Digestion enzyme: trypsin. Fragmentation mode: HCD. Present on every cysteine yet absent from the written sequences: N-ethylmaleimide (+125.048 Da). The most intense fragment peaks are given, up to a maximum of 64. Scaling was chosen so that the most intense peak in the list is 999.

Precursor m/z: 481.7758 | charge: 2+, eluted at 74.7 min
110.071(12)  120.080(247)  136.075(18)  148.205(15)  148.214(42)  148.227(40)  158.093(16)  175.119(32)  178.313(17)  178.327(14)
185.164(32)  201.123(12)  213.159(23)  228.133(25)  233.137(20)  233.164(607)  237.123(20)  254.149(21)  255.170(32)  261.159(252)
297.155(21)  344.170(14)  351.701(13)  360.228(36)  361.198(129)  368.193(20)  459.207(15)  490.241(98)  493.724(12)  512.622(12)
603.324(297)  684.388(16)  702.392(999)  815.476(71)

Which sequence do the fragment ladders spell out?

A neutral mass of 961.537 Da follows from the precursor at m/z 481.7758 with charge 2+.

y fragments, read from the C-terminus, starting with one water and one proton (19.018):
y1 175.119: +156.101 = R
y2 361.198: +186.079 = W
y3 490.241: +129.043 = E
y4 603.324: +113.083 = L/I
y5 702.392: +99.068 = V
y6 815.476: +113.084 = L/I
The gap from the last y ion to the whole peptide (MH+) is 147.07, which corresponds to F

Take a proton (1.007) as the start and read the b series from the N-terminus:
b2 261.159: +260.152 = a mass that would fit F + L/I
b3 360.228: +99.069 = V

Match: FIVLEWR, calculated mass 961.539 Da. The masses do not tell L from I, so that choice is not read from the ladders.

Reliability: 99%
Annotation: 175.12 (y1+), 361.20 (y2+), 490.24 (y3+), 603.32 (y4+), 702.39 (y5+), 351.70 (y5++), 815.48 (y6+), 261.16 (b2+), 360.23 (b3+), 158.09 (y1-NH3+), 344.17 (y2-NH3+), 684.39 (y5-H2O+), 233.16 (a2+), 185.16 (int IV-CO), 213.16 (int IV), 120.08 (Imm-F)